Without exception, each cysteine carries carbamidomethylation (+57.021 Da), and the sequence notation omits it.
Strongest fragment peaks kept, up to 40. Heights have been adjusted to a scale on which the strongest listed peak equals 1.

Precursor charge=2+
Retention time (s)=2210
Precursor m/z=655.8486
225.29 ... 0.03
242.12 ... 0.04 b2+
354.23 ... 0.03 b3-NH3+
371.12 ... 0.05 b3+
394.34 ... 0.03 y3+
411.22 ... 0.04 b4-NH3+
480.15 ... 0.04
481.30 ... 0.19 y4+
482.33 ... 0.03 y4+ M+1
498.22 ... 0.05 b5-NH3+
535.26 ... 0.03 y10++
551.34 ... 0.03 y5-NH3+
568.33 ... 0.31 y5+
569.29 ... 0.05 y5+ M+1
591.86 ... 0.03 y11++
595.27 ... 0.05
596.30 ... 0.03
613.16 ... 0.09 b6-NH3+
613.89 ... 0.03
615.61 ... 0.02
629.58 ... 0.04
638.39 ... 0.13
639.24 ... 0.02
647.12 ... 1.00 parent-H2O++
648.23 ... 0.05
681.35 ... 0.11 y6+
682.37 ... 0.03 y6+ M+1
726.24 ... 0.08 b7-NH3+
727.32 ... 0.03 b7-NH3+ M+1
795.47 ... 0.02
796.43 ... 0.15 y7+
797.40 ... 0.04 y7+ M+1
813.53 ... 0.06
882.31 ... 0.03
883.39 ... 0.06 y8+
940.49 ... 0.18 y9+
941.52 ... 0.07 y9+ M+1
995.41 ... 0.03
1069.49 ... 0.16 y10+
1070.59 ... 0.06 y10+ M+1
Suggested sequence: QIEGSDLSSLQK[Label:13C(6)]
Certainty: 0.99
Mods: a heavy SILAC label on K12; Molecular formula: C48[13C]6H93N15O22; Share of listed intensity explained: 84%; Backbone bonds with an ion: 9 of 11; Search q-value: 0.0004; Source protein: Dermokine (Dmkn, Q6P253); Position in protein: 436-447; Protein's organism: Mus musculus; Measured neutral mass: 1309.683 Da; Residues the ladder does not order: L10-K12

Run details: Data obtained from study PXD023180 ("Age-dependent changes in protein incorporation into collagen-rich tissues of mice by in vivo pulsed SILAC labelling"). The sample was obtained from Mus musculus. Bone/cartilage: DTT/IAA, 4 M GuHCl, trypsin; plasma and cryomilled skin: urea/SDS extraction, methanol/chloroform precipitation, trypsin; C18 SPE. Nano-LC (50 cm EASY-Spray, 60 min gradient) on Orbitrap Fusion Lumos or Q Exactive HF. Conditions of this sample: treatment: pulsed SILAC heavy lysine diet. Protein digestion was performed with trypsin. Fragmentation type: CID. Fragments were measured at unit resolution, so match them within 0.5 m/z.